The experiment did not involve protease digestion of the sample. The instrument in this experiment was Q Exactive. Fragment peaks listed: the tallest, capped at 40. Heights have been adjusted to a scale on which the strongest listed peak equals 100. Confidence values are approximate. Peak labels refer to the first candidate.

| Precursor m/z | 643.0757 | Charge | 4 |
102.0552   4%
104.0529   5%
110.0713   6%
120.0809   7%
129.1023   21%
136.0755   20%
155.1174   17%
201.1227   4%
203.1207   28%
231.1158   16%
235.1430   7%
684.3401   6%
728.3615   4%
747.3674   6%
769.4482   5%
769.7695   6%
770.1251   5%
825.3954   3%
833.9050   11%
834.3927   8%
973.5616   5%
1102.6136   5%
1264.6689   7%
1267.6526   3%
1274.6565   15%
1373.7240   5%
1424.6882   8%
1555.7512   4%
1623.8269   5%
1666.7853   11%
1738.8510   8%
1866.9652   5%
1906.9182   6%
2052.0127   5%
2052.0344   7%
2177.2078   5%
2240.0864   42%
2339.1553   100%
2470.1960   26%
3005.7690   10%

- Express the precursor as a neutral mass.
  In daltons, 2568.274, from (m/z − 1.00728) × 4.

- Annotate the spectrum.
  y9 = 973.56, y10 = 1102.61, y12 = 1274.66, y13 = 1373.72, y15 = 1623.83, y16 = 1738.85, y17 = 1866.97, y19 = 2052.03, y20 3+ = 728.36, y21 = 2240.09, y21 3+ = 747.37, y22 = 2339.16, y23 = 2470.20, b2 = 231.12, y1-H2O = 102.06, a2 = 203.12, immonium M = 104.05, immonium Y = 136.08

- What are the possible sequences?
  VMVGMGQKDSYVGDEAQSKRGILT
Conf.: 99%
Close rivals: nothing close

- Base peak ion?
  m/z 2339.1553, ion y22, the last 22 residues (VGMGQKDSYVGDEAQSKRGILT), charge 1+.

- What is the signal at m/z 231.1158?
  m/z 231.1158 is b2: the first 2 residues (VM), charge 1+.